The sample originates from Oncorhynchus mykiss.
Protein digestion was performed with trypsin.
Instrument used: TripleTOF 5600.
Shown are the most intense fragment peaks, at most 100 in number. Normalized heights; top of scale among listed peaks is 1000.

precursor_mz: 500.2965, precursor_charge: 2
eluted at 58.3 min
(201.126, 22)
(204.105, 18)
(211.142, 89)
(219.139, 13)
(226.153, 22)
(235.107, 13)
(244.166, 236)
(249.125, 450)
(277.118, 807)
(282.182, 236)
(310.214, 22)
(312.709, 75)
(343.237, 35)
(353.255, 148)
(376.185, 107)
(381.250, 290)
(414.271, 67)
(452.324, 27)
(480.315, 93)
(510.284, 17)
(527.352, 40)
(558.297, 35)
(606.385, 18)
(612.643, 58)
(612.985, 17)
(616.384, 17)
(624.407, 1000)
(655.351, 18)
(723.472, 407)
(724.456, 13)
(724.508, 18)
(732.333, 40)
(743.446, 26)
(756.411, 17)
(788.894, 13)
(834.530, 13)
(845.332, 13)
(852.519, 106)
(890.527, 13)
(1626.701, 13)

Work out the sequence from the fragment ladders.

From precursor m/z 500.2965 and charge 2+, the neutral mass comes to 998.578 Da.

From a start of water plus a proton (19.018), the y ions read from the C-terminal end:
y2 244.166: +225.148 = a gap (could be K + P, in either order)
y3 343.237: +99.071 = V
y4 414.271: +71.034 = A
y5 527.352: +113.081 = L/I
y6 624.407: +97.055 = P
y7 723.472: +99.065 = V
y8 852.519: +129.047 = E
The whole peptide (MH+) lies 147.07 above the last y ion, matching F

Series: b; read from: N-terminus; start: a proton (1.007):
b2 277.118: +276.111 = a gap (could be E + F, in either order)
b3 376.185: +99.067 = V

Together the steps give FEVPLAV(225.148 Da), with each open stretch written as its mass. Leu and Ile weigh the same, so both are written L.

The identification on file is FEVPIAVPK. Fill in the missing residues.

PK weighs 225.148, for the gap of 225.148.
Peptide mass: 998.580 Da (calculated).

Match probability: 0.99
Annotated peaks:
- 244.17: y2
- 343.24: y3
- 414.27: y4
- 527.35: y5
- 624.41: y6
- 312.71: y6^2+
- 723.47: y7
- 852.52: y8
- 277.12: b2
- 376.19: b3
- 226.15: y2-H2O
- 249.13: a2
- 211.14: PI internal
- 282.18: PIA internal
- 310.21: VPI internal
- 381.25: VPIA internal